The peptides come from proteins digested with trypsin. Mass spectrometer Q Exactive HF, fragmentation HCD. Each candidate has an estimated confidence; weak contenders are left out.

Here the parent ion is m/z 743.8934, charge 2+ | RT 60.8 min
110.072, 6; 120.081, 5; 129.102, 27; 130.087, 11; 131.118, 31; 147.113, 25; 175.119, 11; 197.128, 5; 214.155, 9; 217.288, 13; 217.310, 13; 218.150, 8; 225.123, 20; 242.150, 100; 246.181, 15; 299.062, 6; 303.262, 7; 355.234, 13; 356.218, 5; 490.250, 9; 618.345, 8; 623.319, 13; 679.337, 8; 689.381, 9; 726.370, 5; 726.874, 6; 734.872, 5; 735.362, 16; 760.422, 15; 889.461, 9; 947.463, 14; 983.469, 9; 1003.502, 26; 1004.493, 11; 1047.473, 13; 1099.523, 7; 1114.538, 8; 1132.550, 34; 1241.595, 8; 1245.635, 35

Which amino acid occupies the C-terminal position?
Lysine, written K.

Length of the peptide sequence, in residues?
Peptide length = 13 residues.

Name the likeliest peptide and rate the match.
#1 LQIENEAAKDEVK [0.99]

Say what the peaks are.
b2 = 242.150 | y11 = 1245.635 | y10 = 1132.550 | y1-H2O = 129.102 | y9 = 1003.502 | y1 = 147.113 | b2-NH3 = 225.123 | y2 = 246.181 | y7 = 760.422 | y11++ = 623.319 | b3 = 355.234 | y1-NH3 = 130.087 | y4 = 490.250 | y6 = 689.381 | y8 = 889.461 | a2 = 214.155 | y5 = 618.345 | y10-H2O = 1114.538 | b11 = 1241.595

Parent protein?
Kinesin heavy chain isoform 5C (KIF5C, O60282), residues 473 to 485.

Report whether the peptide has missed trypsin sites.
Missed sites: 1, after K9.